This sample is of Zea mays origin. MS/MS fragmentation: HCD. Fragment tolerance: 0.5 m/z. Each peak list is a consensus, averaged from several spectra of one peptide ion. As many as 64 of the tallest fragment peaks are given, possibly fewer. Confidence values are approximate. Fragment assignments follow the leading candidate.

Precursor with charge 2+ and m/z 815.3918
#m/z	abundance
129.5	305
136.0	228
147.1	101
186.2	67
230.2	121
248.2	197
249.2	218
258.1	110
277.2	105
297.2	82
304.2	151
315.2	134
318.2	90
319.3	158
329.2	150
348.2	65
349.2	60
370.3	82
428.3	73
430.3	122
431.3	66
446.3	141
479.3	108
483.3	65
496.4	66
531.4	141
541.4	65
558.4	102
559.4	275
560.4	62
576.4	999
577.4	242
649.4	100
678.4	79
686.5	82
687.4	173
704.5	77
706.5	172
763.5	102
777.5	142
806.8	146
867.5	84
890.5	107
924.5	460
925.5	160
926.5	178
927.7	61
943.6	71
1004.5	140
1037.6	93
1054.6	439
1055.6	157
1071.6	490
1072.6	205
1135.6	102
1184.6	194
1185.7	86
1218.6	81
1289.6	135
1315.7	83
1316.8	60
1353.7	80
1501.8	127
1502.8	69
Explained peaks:
147.1	y1
248.2	y2
319.3	y3
479.3	y4
576.4	y5
704.5	y6
867.5	y7
924.5	y8
1071.6	y9
1184.6	y10
1315.7	y11
1501.8	y13
186.2	b2
315.2	b3
446.3	b4
559.4	b5
706.5	b6
763.5	b7
926.5	b8
1054.6	b9
230.2	y2-18
558.4	y5-18
686.5	y6-18
687.4	y6-17
649.4	y11-18^2
297.2	b3-18
428.3	b4-18
541.4	b5-18
1037.6	b9-17
531.4	a5
678.4	a6
806.8	parent-18^2
560.4	b5 M+1
577.4	y5 M+1
925.5	y8 M+1
927.7	b8 M+1
1055.6	b9 M+1
1072.6	y9 M+1
1185.7	y10 M+1
1316.8	y11 M+1
1502.8	y13 M+1
Candidate sequences: {"KGEMLFGYQPC[+57.0215]ATK": 0.99}
Modified residues: carbamidomethylation on C11 | Molecular formula: C72H112N18O21S2 | Calculated mass: 1628.7691 Da | Matched intensity: 72%